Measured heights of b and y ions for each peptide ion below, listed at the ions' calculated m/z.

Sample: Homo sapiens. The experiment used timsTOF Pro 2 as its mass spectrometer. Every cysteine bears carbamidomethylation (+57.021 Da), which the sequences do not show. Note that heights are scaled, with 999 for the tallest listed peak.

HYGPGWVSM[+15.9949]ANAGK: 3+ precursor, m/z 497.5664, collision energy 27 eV
275.171	608	y3
389.214	450	y4
397.197	777	y8 2+
399.190	415	b7 2+
490.237	637	y9 2+
512.225	240	b5
607.287	479	y6
694.319	573	y7
698.305	999	b6
793.387	210	y8
884.405	450	b8

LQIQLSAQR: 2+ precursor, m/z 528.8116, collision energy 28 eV
461.247	999	y4
483.293	683	b4
574.331	496	y5
683.409	601	b6
702.389	864	y6
815.473	481	y7
943.532	623	y8

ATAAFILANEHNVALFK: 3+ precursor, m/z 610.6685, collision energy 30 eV
244.129	749	b3
315.166	789	b4
462.235	227	b5
536.283	539	y9 2+
571.801	783	y10 2+
577.371	386	y5
628.343	488	y11 2+
684.885	710	y12 2+
691.414	573	y6
758.420	778	y13 2+
759.440	999	b8
793.938	624	y14 2+
828.473	193	y7
829.457	329	y15 2+
879.981	885	y16 2+
957.515	386	y8
1071.558	403	y9
1142.595	255	y10
1368.763	278	y12

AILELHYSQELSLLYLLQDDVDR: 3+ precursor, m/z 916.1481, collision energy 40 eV
389.214	999	y3
568.783	886	y9 2+
619.268	911	y5
625.325	572	y10 2+
677.398	371	b6
681.867	446	y11 2+
692.859	691	b12 2+
747.327	961	y6
749.401	679	b13 2+
805.943	698	b14 2+
840.461	597	b7
860.411	515	y7
887.475	521	b15 2+
973.495	415	y8
1122.102	396	b19 2+
1136.558	654	y9
1179.615	232	b20 2+
1184.595	842	b10
1249.642	402	y10
1297.679	333	b11
1384.711	170	b12
1610.879	515	b14

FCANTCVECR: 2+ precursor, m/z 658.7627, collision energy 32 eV
308.106	394	b2
335.150	503	y2
379.143	488	b3
464.192	233	y3
493.186	289	b4
563.261	237	y4
594.234	210	b5
723.291	999	y5
754.265	252	b6
824.339	353	y6
938.382	556	y7
1009.419	526	y8
1169.450	233	y9

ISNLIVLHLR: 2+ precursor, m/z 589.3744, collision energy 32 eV
288.203	181	y2
315.166	497	b3
425.262	206	y3
428.250	234	b4
538.346	312	y4
541.334	186	b5
637.414	960	y5
640.403	126	b6
750.498	999	y6
753.487	254	b7
863.583	229	y7
890.546	128	b8
977.625	144	y8
1064.657	259	y9

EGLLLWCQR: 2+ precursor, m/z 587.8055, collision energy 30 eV
300.155	226	b3
413.239	519	b4
463.208	952	y3
649.287	999	y4
762.372	358	y5
875.456	462	y6
988.540	420	y7
1000.492	368	b8

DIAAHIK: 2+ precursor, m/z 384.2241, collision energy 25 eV
300.155	865	b3
397.256	357	y3
468.293	469	y4
508.251	201	b5
539.330	999	y5

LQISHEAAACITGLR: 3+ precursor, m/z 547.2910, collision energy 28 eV
280.182	520	y5 2+
288.203	276	y2
345.224	532	y3
390.206	479	b7 2+
425.725	503	b8 2+
442.266	390	b4
446.272	881	y4
541.258	435	b10 2+
559.356	345	y5
579.325	276	b5
599.804	500	y11 2+
643.320	625	y12 2+
699.862	999	y13 2+
708.367	146	b6
719.387	341	y6
763.891	325	y14 2+
779.405	471	b7
790.424	906	y7
850.442	414	b8
861.461	410	y8
921.479	357	b9
932.498	256	y9
1061.541	361	y10
1081.510	183	b10

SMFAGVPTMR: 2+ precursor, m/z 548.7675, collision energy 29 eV
219.080	408	b2
366.148	261	b3
504.260	999	y4
603.328	295	y5
660.350	760	y6
731.387	274	y7
878.455	582	y8

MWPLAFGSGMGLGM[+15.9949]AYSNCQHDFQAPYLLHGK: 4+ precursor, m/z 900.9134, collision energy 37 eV
318.127	712	b2
341.193	461	y3
414.242	651	y7 2+
415.180	186	b3
599.301	251	b5
746.369	283	b6
777.397	324	y13 2+
827.477	166	y7
890.423	251	b8
898.515	210	y8
957.949	352	y16 2+
1026.573	186	y9
1039.481	348	y17 2+
1075.000	728	y18 2+
1078.485	121	b10
1148.517	380	y19 2+
1177.028	999	y20 2+
1288.037	344	b23 2+
1425.727	186	y12

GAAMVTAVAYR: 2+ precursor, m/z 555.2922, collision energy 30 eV
331.143	435	b4
409.219	577	y3
508.288	544	y4
531.260	506	b6
579.325	999	y5
680.373	948	y6
701.365	551	b8
779.441	512	y7
910.482	692	y8
981.519	179	y9

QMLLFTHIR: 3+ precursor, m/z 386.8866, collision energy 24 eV
288.203	259	y2
425.262	855	y3
526.310	778	y4
673.378	980	y5
786.462	999	y6